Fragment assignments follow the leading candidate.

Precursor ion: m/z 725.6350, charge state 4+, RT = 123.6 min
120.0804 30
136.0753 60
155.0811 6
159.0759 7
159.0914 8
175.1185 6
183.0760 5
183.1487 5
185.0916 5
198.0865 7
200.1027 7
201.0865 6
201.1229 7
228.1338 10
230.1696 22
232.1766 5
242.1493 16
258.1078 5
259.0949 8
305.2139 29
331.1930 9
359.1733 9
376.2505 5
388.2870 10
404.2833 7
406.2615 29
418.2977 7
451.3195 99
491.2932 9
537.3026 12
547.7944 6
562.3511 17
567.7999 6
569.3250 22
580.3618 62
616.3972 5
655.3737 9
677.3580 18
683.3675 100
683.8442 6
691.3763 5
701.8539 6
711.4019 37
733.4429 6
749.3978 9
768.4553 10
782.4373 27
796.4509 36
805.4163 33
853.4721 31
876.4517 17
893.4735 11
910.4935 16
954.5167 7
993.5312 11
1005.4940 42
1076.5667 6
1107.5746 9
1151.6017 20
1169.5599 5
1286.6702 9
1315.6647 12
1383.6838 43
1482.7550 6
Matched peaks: 451.3195 (y1+), 580.3618 (y2+), 711.4019 (y3+), 782.4373 (y4+), 910.4935 (y5+), 691.3763 (y9++), 406.2615 (b1+), 569.3250 (b2+), 683.3675 (b3+), 796.4509 (b4+), 853.4721 (b5+), 954.5167 (b6+), 562.3511 (y2-H2O+), 893.4735 (y5-NH3+), 993.5312 (b7-H2O+), 1151.6017 (b9-H2O+), 655.3737 (a3+), 768.4553 (a4+), 159.0759 (internal GT), 200.1027 (internal QA), 228.1338 (internal NL), 242.1493 (internal LQ), 359.1733 (internal QMV), 136.0753 (immonium Y), 305.2139 (whole tag)
Proposed peptides:
1. [TMTpro]-TYNLGTGTGYSVLQMVQAMEK[TMTpro] | 0.99
Calculated mass: 2898.5116 Da | Matched intensity: 62% | From protein: UDP-glucose 4-epimerase (Gale, Q8R059) | Position in protein: 265-285 | Species: Mus musculus | Observed mass: 2898.511 Da

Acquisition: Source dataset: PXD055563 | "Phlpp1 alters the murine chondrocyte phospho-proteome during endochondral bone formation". Material from Mus musculus was analysed. Recorded for this sample: material: chondrocytes; extract: total protein (unenriched); fraction: 04. Proteins were digested with trypsin. Acquired on Orbitrap Fusion Lumos.